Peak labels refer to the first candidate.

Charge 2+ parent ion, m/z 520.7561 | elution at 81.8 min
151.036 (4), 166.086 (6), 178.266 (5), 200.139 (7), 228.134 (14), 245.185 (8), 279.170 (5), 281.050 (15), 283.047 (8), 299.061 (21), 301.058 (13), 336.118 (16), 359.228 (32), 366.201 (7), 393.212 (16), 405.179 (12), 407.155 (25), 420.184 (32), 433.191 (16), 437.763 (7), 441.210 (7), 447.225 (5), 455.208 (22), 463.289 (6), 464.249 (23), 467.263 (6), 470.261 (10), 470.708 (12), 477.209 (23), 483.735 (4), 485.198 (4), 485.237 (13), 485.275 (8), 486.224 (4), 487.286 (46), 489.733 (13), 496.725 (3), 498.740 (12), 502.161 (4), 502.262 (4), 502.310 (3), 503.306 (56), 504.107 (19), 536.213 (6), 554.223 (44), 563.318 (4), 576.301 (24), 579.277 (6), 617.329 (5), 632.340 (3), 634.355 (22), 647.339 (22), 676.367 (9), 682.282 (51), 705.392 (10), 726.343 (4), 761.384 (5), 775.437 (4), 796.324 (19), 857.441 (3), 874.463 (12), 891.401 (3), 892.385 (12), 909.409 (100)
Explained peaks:
200.139 NL-CO internal
228.134 NL internal
245.185 y2
336.118 b3
359.228 y3
407.155 b4
470.261 y4-NH3
487.286 y4
536.213 b5-H2O
554.223 b5
617.329 y5-NH3
634.355 y5
682.282 b6
705.392 y6
796.324 b7
891.401 b8-H2O
892.385 b8-NH3
909.409 b8
Candidate: DGYAFQNLI 99%
Mods: none
Monoisotopic mass: 1039.4975 Da
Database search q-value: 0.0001
Protein: Serine/threonine-protein kinase tousled-like 2 (TLK2, Q86UE8)
Residues: 314-322
Observed mass: 1039.498 Da
Probable second peptide in the scan: VFTEVANLF, 2+, precursor 520.28. Ions: y1 166.086, y2 279.170, y3 393.212, y4 464.249, y5 563.318, b5 576.301, b6 647.339, b7 761.384, b8 874.463

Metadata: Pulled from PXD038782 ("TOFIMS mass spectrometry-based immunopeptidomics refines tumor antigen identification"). The sample comes from Homo sapiens. There was no protease digestion in this experiment. The experiment used CID for fragmentation.